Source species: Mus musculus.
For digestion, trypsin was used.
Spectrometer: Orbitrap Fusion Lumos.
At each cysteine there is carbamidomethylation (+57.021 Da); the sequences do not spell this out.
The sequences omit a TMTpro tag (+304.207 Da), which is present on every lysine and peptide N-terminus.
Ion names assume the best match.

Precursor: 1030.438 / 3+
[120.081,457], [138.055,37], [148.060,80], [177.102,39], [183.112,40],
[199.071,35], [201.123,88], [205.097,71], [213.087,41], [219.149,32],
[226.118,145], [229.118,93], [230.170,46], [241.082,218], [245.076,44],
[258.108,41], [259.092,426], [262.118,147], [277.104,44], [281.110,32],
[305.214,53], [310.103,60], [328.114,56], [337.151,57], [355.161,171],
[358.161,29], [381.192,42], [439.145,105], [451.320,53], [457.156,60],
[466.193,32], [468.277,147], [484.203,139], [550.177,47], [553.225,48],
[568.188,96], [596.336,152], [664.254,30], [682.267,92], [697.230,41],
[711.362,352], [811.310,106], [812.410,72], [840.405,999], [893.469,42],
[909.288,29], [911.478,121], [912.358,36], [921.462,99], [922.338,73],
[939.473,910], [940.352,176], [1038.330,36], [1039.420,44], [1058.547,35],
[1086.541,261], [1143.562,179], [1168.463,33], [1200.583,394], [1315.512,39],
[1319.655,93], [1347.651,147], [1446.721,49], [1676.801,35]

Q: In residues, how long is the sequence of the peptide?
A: 23 residues in total.

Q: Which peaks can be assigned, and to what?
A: 148.060 is y1+ +E, 277.104 is y2+ +E, 468.277 is b1+ +Y, 596.336 is b2+ +Q, 711.362 is b3+ +D, 840.405 is b4+ +E, 939.473 is b5+ +V, 1086.541 is b6+ +F, 1143.562 is b7+ +G, 1200.583 is b8+ +G, 1347.651 is b9+ +F, 1446.721 is b10+ +V, 1676.801 is b12+ +TE, 259.092 is y2-H2O+, 358.161 is y3-H2O+, 1315.512 is y11-H3PO4+, 921.462 is b5-H2O+, 812.410 is a4+, 911.478 is a5+, 1058.547 is a6+, 1319.655 is a9+, 177.102 is internal FG-CO, 183.112 is internal VT-H2O, 201.123 is internal VT, 205.097 is internal FG, 226.118 is internal PQ, 229.118 is internal EV, 245.076 is internal DE, 258.108 is internal QE, 262.118 is internal FGG, 337.151 is internal EPQ-H2O, 355.161 is internal EPQ, 484.203 is internal EPQE, 120.081 is immonium F, 305.214 is tag ion

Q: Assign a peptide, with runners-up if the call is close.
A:
#1 YQDEVFGGFVTEPQEES(ph)EEEVEE: high, 95%

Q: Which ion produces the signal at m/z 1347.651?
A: The identity of the m/z 1347.651 peak is b9+: the first 9 residues (YQDEVFGGF), charge 1+.